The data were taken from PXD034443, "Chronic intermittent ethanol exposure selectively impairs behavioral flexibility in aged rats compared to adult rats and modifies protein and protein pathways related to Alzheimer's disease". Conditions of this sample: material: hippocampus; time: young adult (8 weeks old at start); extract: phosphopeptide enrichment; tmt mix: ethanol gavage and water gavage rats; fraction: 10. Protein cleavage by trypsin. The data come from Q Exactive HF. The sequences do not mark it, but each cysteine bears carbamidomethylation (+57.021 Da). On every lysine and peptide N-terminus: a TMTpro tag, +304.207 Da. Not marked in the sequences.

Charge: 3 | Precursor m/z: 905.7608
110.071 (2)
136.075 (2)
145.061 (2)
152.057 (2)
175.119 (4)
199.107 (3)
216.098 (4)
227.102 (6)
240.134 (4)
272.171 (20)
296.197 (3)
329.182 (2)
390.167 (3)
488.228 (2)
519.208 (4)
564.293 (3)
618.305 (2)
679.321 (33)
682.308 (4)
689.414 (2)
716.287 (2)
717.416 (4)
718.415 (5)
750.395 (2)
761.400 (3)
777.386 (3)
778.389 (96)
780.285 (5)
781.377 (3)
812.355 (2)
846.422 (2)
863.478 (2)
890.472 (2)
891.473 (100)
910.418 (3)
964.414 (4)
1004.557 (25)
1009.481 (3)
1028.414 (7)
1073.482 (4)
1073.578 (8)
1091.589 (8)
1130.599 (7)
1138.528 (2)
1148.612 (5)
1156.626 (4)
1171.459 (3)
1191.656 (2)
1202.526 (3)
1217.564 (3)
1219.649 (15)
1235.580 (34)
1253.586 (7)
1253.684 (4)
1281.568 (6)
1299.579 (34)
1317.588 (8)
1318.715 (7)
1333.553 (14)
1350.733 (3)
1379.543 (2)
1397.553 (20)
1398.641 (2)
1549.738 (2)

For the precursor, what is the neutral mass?
The calculation (m/z − 1.00728) × 3 returns 2714.261 Da.

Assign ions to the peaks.
175.119 → y1
272.171 → y2
780.285 → y6
1171.459 → y9
1397.553 → y11
564.293 → b3
679.321 → b4
778.389 → b5
891.473 → b6
1004.557 → b7
1091.589 → b8
1148.612 → b9
1219.649 → b10
1318.715 → b11
488.228 → y4-H3PO4
682.308 → y6-H3PO4
716.287 → y6-CH4SO
781.377 → y7-H3PO4
910.418 → y8-H3PO4
1073.482 → y9-H3PO4
1202.526 → y10-H3PO4
1299.579 → y11-H3PO4
1333.553 → y11-CH4SO
1379.543 → y11-H2O
1398.641 → y12-H3PO4
1073.578 → b8-H2O
1130.599 → b9-H2O
750.395 → a5
863.478 → a6
1191.656 → a10
145.061 → int(SG)
199.107 → int(PE-CO)
216.098 → int(SGA)
227.102 → int(PE)
329.182 → int(LSGA)
390.167 → int(PEY)
519.208 → int(PEYE)
110.071 → immonium H
136.075 → immonium Y

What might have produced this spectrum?
GSDDVLLSGAVPEYEVGHM[Oxidation]S[Phospho]PR, 99%

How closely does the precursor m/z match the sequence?
The deviation from the calculated m/z of 905.7601 is +0.8 ppm.

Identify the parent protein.
Biorientation of chromosomes in cell division 1-like 1 (Bod1l1, M0RC54), residues 1989 to 2010.

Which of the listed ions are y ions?
y1, y2, y6, y9 and y11.

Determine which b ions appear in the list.
b3, b4, b5, b6, b7, b8, b9, b10 and b11.